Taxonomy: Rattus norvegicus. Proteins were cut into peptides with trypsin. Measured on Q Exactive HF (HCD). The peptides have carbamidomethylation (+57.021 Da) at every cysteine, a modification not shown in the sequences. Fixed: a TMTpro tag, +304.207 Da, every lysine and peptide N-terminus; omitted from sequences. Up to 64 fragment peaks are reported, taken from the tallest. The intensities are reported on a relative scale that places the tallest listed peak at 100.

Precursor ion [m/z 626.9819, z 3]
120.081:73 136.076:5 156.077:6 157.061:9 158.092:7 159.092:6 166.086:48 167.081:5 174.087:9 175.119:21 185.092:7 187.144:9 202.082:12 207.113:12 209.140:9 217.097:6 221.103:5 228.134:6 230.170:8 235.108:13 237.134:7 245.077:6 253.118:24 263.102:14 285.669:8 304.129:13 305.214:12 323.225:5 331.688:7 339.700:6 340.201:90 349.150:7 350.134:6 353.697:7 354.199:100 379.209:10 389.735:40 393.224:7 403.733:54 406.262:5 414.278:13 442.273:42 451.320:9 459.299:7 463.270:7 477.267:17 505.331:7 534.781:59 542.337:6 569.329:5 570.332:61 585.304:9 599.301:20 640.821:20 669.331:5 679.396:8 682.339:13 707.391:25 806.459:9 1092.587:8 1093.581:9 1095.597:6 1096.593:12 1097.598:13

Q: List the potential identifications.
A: HQHVFDETTLNSF, 0.99

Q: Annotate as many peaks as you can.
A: 120.081: imm. F, 166.086: y1, 174.087: internal-NS-CO, 202.082: internal-NS, 209.140: internal-HV-CO, 228.134: internal-LN, 235.108: y2-H2O, 237.134: internal-HV, 245.077: internal-DE, 253.118: y2, 263.102: internal-FD, 285.669: b2^2+, 305.214: intact tag, 349.150: y3-H2O, 350.134: y3-NH3, 354.199: b3^2+, 403.733: b4^2+, 414.278: a1, 442.273: b1, 477.267: b5^2+, 534.781: b6^2+, 542.337: a2, 570.332: b2, 599.301: b7^2+, 640.821: b8-H2O^2+, 679.396: a3, 682.339: y6, 707.391: b3, 806.459: b4

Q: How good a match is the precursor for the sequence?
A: Against the calculated m/z of 626.9817, the error is +0.3 ppm.

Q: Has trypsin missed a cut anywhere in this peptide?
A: Zero.

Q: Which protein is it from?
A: Fumarylacetoacetase (Fah, P25093), residues 58 to 70.

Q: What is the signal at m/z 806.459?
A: m/z 806.459: b4, the first 4 residues (HQHV), charge 1+.